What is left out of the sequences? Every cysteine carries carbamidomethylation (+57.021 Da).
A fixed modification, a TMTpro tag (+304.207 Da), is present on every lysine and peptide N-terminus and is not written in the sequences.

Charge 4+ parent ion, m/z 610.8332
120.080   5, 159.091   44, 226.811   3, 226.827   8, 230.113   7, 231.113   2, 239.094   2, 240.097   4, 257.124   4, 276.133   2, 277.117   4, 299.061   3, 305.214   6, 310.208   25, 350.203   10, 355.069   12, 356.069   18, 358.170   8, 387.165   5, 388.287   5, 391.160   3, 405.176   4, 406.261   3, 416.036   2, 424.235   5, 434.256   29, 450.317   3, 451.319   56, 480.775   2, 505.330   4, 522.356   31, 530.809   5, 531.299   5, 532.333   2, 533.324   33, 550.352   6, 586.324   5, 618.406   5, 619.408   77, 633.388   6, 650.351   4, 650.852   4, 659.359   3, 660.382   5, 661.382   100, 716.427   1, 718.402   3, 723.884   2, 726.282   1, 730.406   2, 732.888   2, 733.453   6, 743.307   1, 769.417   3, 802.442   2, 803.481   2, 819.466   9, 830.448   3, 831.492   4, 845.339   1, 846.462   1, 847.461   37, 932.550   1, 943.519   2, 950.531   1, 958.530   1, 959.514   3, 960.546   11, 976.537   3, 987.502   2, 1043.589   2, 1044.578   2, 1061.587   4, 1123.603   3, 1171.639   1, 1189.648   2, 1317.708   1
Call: EVQWLTQQFENNPAK
Conf.: 0.99
PTMs: only the fixed ones
Chemical formula: C98[13C]14H172N24[15N]4O32
Calculated mass: 2439.3044 Da
Intensity explained: 77%
Cleavages seen: 13 of 14
Source protein: oxoglutarate dehydrogenase (succinyl-transferring) (sucA, Q6MJP2)
Location: 140-154
Species: Bdellovibrio bacteriovorus
Stretches of unproven order: E10-N11
Marked peaks: y1+ +K at 451.319 | y2+ +A at 522.356 | y3+ +P at 619.408 | y3++ at 310.208 | y4+ +N at 733.453 | y6+ +EN at 976.537 | y7+ +F at 1123.603 | b1+ +E at 434.256 | b2+ +V at 533.324 | b3+ +Q at 661.382 | b4+ +W at 847.461 | b5+ +L at 960.546 | b6+ +T at 1061.587 | b7+ +Q at 1189.648 | b8+ +Q at 1317.708 | y4-NH3+ at 716.427 | y6-H2O+ at 958.530 | y6-NH3+ at 959.514 | b5-NH3+ at 943.519 | b6-H2O+ at 1043.589 | b7-H2O+ at 1171.639 | a1+ at 406.261 | a2+ at 505.330 | a3+ at 633.388 | a4+ at 819.466 | a5+ at 932.550 | internal-TQ at 230.113 | internal-QQ at 257.124 | internal-QF at 276.133 | internal-FE at 277.117 | internal-TQQ at 358.170 | internal-QFE-H2O at 387.165 | internal-FEN at 391.160 | internal-QFE at 405.176 | Imm-F at 120.080 | Imm-W at 159.091 | intact tag at 305.214

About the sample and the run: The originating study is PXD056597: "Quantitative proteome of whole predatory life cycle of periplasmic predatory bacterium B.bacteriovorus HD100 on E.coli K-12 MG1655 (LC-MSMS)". The sample was taken from Bdellovibrio bacteriovorus HD100. Recorded for this sample: strain: HD100 and K-12 MG1655; material: cell pellet; genotype: wild type; medium: Ca/HEPES buffer. Digest: trypsin. Instrument: Orbitrap Fusion Lumos.